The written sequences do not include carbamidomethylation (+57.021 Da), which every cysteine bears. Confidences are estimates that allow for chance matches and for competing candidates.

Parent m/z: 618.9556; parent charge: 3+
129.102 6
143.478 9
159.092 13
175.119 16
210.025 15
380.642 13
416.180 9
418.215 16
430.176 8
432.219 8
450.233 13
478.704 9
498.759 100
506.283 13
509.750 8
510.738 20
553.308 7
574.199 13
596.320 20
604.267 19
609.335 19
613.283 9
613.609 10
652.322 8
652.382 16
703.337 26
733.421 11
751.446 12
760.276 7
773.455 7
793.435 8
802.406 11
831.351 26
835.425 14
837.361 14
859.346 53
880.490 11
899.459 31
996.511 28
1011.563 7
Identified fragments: y1 = 175.119, y3 = 432.219, y5 = 604.267, y6 = 703.337, y7 = 802.406, y8 = 899.459, y8 2+ = 450.233, y9 = 996.511, y9 2+ = 498.759, b5 = 574.199, b6 = 760.276, b6 2+ = 380.642, b7 = 859.346, b7 2+ = 430.176, b8 2+ = 478.704, a7 = 831.351, prec-NH3 3+ = 613.283, imm(W) = 159.092
Best match: NDNAHWVPPVVGDQER and a sodium ion in place of a proton (+21.982 Da), position not fixed by the fragments (prob. 90%)
Protein: Condensin complex subunit dpy-26 (dpy-26, G5EGE9)
Residues: 750-765

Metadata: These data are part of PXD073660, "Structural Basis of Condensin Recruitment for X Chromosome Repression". Species of origin: Caenorhabditis elegans. The enzyme used for digestion was trypsin. MS/MS acquired on Orbitrap Ascend.